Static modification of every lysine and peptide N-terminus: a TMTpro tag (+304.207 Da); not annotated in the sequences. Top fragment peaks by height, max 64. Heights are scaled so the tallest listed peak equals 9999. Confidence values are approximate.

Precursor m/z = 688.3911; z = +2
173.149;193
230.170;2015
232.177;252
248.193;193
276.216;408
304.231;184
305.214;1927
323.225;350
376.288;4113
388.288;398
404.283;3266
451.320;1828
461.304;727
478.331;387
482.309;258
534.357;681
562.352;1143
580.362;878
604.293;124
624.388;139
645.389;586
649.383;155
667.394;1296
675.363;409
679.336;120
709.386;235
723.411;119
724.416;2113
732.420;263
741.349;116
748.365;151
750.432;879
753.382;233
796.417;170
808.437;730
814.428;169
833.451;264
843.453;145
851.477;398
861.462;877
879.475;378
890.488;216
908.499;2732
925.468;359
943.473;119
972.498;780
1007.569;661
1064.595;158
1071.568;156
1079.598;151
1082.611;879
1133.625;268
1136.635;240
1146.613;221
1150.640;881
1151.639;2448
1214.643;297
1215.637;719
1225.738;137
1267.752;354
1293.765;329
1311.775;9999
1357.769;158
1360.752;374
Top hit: VGTM[Oxidation]SEK (confident)
Modifications: oxidation on M4 | Formula: C46[13C]14H104N10[15N]4O19S | Theoretical neutral mass: 1374.7674 Da | Error: +0.2 ppm | Bond coverage: 6 of 6 | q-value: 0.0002 | Observed mass: 1374.768 Da | Residues the ladder does not order: none
Assignments: cleaved tag (305.21) | a1 (376.29) | b1 (404.28) | y1 (451.32) | b2 (461.30) | a3 (534.36) | b3 (562.35) | y2 (580.36) | b4-CH4SO (645.39) | y3-H2O (649.38) | y3 (667.39) | b4 (709.39) | b5-CH4SO (732.42) | y4-CH4SO (750.43) | b5 (796.42) | y4 (814.43) | y5-CH4SO (851.48) | b6-CH4SO (861.46) | y6-CH4SO (908.50) | b6 (925.47) | y6 (972.50)

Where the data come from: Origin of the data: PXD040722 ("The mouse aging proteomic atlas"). Biological source: Mus musculus. Proteins were subjected to digestion with trypsin. MS instrument: Orbitrap Fusion Lumos.